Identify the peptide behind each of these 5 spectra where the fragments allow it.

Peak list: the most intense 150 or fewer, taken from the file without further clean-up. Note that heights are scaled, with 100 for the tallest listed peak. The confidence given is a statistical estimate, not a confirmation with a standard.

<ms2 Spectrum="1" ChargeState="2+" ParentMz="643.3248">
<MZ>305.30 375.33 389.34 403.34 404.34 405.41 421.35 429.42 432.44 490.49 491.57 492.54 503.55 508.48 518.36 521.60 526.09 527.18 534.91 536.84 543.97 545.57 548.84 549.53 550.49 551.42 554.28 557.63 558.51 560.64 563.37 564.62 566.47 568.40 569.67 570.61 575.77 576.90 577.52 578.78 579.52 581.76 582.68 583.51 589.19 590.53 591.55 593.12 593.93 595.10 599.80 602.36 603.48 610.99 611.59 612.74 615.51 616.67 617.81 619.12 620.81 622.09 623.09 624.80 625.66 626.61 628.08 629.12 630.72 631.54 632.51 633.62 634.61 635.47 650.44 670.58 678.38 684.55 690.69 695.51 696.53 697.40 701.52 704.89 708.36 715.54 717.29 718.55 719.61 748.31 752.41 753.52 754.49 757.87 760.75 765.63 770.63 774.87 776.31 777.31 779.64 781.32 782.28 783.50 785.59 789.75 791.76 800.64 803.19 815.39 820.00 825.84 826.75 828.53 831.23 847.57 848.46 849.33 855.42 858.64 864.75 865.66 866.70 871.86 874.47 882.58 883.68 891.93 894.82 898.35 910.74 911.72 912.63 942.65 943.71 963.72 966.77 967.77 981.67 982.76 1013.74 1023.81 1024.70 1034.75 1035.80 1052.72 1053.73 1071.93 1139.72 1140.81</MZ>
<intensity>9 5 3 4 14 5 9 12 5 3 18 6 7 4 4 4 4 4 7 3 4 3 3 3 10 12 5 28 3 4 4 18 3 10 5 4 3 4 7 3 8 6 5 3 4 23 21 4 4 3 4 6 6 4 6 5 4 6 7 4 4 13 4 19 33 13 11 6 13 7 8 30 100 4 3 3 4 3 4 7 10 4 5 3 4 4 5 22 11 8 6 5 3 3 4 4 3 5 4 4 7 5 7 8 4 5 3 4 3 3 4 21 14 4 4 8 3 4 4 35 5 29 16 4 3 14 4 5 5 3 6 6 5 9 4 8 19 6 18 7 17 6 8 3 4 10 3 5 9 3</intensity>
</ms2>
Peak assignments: no assignments
What it could be: not identified

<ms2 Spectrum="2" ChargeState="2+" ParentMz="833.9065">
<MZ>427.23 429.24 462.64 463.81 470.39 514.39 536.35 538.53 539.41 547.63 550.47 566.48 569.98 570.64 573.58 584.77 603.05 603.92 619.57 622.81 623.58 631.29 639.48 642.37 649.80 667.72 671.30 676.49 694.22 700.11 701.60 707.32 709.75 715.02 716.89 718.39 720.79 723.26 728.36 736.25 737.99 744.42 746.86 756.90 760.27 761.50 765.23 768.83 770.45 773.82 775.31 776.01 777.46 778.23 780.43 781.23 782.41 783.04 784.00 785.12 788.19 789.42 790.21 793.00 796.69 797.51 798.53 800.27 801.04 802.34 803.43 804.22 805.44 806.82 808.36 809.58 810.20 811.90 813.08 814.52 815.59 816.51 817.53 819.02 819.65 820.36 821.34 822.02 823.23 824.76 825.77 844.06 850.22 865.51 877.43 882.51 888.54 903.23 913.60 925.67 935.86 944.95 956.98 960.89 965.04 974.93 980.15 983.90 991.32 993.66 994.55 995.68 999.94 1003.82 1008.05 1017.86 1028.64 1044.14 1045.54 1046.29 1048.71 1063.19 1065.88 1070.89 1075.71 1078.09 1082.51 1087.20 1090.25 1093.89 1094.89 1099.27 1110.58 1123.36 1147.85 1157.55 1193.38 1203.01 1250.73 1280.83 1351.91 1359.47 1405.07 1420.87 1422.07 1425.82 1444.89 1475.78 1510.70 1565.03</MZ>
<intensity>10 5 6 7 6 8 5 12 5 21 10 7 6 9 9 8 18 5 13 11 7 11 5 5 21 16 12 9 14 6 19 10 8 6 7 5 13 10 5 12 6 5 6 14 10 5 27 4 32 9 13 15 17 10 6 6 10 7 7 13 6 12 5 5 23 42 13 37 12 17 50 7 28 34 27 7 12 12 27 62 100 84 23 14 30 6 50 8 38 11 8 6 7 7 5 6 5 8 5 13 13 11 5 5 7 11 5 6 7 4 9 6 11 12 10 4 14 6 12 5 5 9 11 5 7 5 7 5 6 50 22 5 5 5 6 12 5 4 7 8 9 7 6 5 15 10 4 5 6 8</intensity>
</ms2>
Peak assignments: no assignments
What it could be: unassigned

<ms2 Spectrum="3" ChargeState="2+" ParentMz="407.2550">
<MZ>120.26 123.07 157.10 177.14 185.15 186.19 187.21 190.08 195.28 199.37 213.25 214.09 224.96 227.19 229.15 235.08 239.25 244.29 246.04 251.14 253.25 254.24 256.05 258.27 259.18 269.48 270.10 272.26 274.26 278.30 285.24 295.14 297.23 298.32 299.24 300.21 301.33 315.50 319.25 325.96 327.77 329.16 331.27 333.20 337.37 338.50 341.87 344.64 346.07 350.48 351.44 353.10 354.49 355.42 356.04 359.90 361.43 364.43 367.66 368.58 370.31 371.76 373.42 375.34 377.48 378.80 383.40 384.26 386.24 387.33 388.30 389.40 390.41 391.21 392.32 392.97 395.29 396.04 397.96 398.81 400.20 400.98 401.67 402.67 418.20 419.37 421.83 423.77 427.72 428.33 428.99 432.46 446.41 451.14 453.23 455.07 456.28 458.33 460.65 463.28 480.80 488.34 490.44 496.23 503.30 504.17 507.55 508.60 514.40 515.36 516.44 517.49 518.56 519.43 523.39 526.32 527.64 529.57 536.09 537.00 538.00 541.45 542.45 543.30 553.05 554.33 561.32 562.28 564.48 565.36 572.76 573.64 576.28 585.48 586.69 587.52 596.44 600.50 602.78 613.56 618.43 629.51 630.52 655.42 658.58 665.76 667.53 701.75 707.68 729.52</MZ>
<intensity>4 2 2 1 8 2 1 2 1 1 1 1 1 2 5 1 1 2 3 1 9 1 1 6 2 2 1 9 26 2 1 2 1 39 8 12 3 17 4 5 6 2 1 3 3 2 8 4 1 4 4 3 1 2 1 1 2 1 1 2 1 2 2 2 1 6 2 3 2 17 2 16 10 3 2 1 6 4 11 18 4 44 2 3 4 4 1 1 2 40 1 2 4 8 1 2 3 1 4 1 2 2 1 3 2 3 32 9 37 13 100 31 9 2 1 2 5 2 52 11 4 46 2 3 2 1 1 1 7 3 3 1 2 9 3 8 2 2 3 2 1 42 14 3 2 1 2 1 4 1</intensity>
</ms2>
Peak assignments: no assignments
What it could be: not identified

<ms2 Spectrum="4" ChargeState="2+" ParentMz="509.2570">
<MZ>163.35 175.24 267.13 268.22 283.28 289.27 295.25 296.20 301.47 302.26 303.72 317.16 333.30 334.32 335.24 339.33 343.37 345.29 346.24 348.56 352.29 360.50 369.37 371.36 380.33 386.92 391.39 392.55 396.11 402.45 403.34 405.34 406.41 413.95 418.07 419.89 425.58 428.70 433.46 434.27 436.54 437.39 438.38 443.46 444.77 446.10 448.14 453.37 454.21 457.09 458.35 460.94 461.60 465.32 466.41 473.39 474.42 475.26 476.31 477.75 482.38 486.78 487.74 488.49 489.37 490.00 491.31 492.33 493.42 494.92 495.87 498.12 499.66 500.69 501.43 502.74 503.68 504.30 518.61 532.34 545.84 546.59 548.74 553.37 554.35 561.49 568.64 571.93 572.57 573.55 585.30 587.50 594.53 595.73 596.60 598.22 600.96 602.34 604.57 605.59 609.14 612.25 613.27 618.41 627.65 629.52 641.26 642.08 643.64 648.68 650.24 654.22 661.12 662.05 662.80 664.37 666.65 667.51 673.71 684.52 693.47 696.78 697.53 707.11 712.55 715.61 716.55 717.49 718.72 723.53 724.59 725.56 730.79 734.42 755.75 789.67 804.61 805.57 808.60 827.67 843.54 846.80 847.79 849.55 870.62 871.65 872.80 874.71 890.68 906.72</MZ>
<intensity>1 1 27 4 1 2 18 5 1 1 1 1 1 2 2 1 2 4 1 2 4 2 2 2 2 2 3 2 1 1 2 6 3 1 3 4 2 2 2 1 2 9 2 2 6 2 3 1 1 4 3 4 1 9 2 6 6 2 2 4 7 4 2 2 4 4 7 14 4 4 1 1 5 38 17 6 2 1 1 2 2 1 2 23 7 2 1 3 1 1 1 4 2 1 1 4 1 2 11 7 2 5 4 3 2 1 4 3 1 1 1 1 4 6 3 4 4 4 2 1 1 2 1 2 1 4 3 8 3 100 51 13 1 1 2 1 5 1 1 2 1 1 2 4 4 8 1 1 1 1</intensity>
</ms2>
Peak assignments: no assignments
What it could be: no reliable match

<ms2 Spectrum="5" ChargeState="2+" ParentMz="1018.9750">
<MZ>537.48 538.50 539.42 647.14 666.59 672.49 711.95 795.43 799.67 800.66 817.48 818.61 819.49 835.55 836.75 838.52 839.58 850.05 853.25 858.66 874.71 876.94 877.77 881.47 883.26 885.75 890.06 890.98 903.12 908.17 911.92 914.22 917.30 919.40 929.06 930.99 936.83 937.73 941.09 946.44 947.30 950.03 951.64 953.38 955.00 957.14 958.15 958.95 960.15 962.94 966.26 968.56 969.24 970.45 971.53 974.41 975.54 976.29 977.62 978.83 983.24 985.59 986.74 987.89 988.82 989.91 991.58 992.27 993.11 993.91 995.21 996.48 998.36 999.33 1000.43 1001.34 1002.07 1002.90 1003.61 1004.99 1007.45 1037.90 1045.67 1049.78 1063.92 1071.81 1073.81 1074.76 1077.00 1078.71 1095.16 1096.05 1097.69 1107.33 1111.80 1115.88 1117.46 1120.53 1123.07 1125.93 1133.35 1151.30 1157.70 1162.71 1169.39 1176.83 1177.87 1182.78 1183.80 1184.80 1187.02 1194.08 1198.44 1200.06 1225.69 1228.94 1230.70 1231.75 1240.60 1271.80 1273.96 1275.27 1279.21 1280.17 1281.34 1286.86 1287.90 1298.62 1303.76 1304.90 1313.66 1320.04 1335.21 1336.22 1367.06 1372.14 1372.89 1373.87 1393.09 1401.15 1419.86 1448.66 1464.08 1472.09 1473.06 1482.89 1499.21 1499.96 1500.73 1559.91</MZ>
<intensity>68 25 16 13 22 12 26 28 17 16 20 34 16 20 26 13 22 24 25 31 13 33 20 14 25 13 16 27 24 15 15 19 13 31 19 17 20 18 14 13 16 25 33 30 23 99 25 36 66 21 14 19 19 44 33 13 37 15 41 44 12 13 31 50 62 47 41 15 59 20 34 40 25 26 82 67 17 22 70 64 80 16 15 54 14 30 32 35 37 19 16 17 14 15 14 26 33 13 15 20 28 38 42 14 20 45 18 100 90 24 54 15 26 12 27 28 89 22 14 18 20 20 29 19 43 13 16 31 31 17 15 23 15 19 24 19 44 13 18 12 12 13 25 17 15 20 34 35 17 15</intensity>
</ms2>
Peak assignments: 537.48 -> b5; 538.50 -> b5 M+1; 991.58 -> b9; 1183.80 -> y10; 1184.80 -> y10 M+1; 1298.62 -> y11
What it could be: {"TSSNFMADHGIFMTGHKR": "35%", "something else": "65%"}

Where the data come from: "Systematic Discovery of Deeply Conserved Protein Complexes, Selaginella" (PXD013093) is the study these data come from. Taxonomy: Selaginella moellendorffii. The digesting enzyme was trypsin. Acquisition was done on Orbitrap Fusion Lumos. Fragment m/z values are accurate only to about 0.5.